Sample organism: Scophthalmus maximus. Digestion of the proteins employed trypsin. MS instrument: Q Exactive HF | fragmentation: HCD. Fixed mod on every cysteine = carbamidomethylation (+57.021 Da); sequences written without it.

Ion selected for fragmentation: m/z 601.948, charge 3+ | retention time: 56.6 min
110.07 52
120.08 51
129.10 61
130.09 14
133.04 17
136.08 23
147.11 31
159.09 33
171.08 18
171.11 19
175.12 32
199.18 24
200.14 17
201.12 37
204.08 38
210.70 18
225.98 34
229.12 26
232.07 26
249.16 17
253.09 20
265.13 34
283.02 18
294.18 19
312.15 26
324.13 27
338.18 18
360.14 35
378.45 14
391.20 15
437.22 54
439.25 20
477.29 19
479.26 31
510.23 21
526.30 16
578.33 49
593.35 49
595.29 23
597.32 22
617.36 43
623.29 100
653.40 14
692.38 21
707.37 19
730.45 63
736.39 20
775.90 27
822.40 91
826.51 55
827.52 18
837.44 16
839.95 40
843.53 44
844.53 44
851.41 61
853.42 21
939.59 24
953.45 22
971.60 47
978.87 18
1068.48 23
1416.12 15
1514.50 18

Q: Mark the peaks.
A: 147.11 (y1), 294.18 (y2), 479.26 (y4), 578.33 (y5), 707.37 (y6), 822.40 (y7), 953.45 (y8), 1068.48 (y9), 253.09 (b2), 324.13 (b3), 437.22 (b4), 623.29 (b5), 312.15 (b5^2), 736.39 (b6), 851.41 (b7), 129.10 (y1-H2O), 130.09 (y1-NH3), 391.20 (y3-NH3), 110.07 (immonium H), 120.08 (immonium F), 159.09 (immonium W)

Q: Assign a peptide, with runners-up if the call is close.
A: HDALWIDMN(+0.98)EVANFK
Estimated probability: 99%

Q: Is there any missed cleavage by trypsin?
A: It has none.

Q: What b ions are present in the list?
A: b2, b3, b4, b5, b6 and b7.